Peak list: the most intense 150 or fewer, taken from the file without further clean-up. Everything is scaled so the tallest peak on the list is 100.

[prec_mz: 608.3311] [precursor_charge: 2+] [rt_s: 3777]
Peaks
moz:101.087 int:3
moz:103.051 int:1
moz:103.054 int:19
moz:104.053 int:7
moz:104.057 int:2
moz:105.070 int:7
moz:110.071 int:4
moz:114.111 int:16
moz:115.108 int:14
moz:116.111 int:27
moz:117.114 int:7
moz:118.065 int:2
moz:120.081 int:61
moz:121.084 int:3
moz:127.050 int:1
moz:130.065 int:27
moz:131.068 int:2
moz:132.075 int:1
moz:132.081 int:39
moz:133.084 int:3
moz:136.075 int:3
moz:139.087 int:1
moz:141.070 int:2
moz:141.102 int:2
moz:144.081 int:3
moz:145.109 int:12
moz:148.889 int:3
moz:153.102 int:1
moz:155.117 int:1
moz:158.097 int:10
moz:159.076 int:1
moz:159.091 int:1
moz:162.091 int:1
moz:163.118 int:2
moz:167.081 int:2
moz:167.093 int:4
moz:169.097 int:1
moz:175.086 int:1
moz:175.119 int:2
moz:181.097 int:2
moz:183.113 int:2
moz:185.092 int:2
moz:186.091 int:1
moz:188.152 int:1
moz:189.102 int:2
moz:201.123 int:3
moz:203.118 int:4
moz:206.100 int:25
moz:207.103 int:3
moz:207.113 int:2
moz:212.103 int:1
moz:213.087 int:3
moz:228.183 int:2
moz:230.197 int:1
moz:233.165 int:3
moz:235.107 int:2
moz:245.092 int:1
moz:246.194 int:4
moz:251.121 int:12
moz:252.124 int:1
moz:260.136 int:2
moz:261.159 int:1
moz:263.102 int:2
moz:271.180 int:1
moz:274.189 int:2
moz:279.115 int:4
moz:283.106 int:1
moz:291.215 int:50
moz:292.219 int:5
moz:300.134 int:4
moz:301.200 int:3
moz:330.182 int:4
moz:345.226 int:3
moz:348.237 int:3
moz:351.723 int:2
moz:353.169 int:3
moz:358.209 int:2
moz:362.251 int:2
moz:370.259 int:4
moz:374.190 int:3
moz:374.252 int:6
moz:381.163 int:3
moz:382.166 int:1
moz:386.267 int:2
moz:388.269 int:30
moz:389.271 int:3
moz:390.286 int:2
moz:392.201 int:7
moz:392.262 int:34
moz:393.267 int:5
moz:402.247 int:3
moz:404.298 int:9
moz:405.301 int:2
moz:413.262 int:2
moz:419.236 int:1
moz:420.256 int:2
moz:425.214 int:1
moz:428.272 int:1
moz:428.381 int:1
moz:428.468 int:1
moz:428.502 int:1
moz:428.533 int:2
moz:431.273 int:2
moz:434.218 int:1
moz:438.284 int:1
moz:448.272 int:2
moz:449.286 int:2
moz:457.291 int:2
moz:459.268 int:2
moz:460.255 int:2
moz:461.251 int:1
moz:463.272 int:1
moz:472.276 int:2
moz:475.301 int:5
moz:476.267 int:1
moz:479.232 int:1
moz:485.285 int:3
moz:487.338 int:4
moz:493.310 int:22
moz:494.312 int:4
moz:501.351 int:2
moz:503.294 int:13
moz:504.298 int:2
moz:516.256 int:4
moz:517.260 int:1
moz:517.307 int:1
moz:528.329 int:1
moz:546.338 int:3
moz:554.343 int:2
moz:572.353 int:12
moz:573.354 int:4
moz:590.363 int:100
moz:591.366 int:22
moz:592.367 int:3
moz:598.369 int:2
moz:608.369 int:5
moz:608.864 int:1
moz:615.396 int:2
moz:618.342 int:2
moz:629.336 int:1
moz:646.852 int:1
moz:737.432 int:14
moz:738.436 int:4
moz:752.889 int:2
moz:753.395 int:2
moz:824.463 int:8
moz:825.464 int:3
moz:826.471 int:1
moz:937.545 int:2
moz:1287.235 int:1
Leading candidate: MFLSFPTTK(+144.10) [99%]
Backbone bonds with an ion: 7 of 8; Stretches of unproven order: M1-F2
Peak labels: 104.053 is M immonium, 114.111 is tag reporter, 115.108 is tag reporter, 116.111 is tag reporter, 117.114 is tag reporter, 120.081 is F immonium, 121.084 is F immonium 13C, 145.109 is intact tag, 183.113 is internal LS-H2O, 201.123 is internal LS, 207.113 is internal SF-CO, 233.165 is internal FL-CO, 235.107 is internal SF, 251.121 is a2, 252.124 is a2 13C, 261.159 is internal FL, 274.189 is y1-NH3, 279.115 is b2, 291.215 is y1, 292.219 is y1 13C, 374.190 is b3-H2O, 374.252 is y2-H2O, 392.201 is b3, 392.262 is y2, 393.267 is y2 13C, 475.301 is y3-H2O, 479.232 is b4, 493.310 is y3, 494.312 is y3 13C, 572.353 is y4-H2O, 573.354 is y4-H2O 13C, 590.363 is y4, 591.366 is y4 13C, 592.367 is y4 13C2, 737.432 is y5, 738.436 is y5 13C, 824.463 is y6, 825.464 is y6 13C, 826.471 is y6 13C2, 937.545 is y7

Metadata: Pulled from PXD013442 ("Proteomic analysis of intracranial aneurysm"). The biological material was derived from Homo sapiens. The sample: material: brain vessel tissue; groups in itraq mix: control and three intracranial aneurysm subgroups (pooled). For digestion, trypsin was used. The spectra come from LTQ Orbitrap, and fragmentation was by HCD.